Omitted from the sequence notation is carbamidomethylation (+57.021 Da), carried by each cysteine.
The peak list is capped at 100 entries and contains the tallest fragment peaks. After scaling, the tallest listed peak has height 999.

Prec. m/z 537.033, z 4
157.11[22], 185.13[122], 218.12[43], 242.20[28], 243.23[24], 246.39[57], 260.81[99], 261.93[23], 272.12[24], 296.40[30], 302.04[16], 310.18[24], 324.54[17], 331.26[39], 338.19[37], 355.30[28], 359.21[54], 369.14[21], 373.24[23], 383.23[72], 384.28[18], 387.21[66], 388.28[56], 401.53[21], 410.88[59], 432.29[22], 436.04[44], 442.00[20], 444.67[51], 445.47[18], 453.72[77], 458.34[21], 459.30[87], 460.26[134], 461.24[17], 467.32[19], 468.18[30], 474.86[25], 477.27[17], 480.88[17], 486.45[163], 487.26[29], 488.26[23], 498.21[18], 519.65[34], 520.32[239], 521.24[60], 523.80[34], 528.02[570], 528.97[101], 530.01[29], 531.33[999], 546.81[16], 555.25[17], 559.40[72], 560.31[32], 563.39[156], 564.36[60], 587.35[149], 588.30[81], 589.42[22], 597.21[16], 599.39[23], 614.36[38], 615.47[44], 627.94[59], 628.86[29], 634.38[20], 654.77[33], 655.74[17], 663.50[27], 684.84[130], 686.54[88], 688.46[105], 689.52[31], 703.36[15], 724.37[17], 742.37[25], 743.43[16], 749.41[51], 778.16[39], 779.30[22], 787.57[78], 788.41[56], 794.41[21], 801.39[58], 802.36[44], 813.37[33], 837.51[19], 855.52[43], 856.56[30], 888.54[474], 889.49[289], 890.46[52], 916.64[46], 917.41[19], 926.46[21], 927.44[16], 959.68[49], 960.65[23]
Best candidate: RILHAGGDQSGHEVEVTLAR
Est. probability: 0.99
Modified residues: none | Chemical formula: C90H149N31O30 | Calculated monoisotopic mass: 2144.1087 Da | Share of listed intensity explained: 20% | Source protein: L-aspartate oxidase (L860_05390, A0A9X5R379) | Protein positions: 119-138 | Taxon: Cutibacterium granulosum | Measured neutral mass: 2144.103 Da | Order not fixed by the main ion series: R1-L3, A5-G6, G7-Q9, S10-E13, L18-R20
Marked peaks: 359.21 is y3+ +LAR, 460.26 is y4+ +T, 559.40 is y5+ +V, 688.46 is y6+ +E, 787.57 is y7+ +V, 599.39 is y11++, 749.41 is y14++ +GDQ, 813.37 is y16++ +AG, 383.23 is b3+ +RIL, 520.32 is b4+ +H, 260.81 is b4++, 157.11 is y1-H2O+, 242.20 is a2+, 355.30 is a3+, 563.39 is a5+, 384.28 is b3+ isotope, 461.24 is y4+ isotope, 521.24 is b4+ isotope, 560.31 is y5+ isotope, 689.52 is y6+ isotope

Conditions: Organism of origin: Cutibacterium granulosum DSM 20700. Proteolysis was carried out with trypsin. MS2 spectra: CID, acquired on Orbitrap Fusion Lumos. Expect fragment mass errors of up to 0.5 m/z.